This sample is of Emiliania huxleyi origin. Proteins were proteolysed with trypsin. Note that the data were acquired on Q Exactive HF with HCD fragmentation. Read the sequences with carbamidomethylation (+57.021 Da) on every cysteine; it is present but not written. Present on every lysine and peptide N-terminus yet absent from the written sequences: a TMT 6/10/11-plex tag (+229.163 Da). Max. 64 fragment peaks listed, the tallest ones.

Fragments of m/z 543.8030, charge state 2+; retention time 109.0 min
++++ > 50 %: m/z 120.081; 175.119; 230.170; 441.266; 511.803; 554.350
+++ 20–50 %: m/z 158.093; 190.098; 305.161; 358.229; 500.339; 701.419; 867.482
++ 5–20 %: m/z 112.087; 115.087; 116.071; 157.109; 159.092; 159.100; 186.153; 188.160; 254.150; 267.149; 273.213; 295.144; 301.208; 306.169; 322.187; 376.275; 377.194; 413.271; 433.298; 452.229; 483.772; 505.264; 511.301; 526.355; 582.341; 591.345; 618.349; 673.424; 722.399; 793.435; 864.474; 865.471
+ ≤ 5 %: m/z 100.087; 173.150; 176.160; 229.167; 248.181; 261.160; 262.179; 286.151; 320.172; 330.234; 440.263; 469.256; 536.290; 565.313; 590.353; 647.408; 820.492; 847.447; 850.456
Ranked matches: {"AGM[+15.9949]IFFR": 0.99}
Molecular formula: C48[13C]4H80N11[15N]O11S
Precursor error: +1.8 ppm
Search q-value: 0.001
From protein: Serine hydroxymethyltransferase (EMIHUDRAFT_433725, R1DPF5)
Location: 247-253
Taxon: Emiliania huxleyi
Order not shown by the fragments: none
Explained peaks: {"112.087": "imm. R-NH3", "120.081": "imm. F", "157.109": "y1-H2O", "158.093": "y1-NH3", "175.119": "y1", "230.170": "whole tag", "273.213": "a1", "301.208": "b1", "305.161": "y2-NH3", "322.187": "y2", "330.234": "a2", "358.229": "b2", "441.266": "b3-CH4SO", "452.229": "y3-NH3", "469.256": "y3", "505.264": "b3", "511.803": "precursor-CH4SO++", "554.350": "b4-CH4SO", "565.313": "y4-NH3", "582.341": "y4", "590.353": "a4", "618.349": "b4", "701.419": "b5-CH4SO", "722.399": "y6-CH4SO"}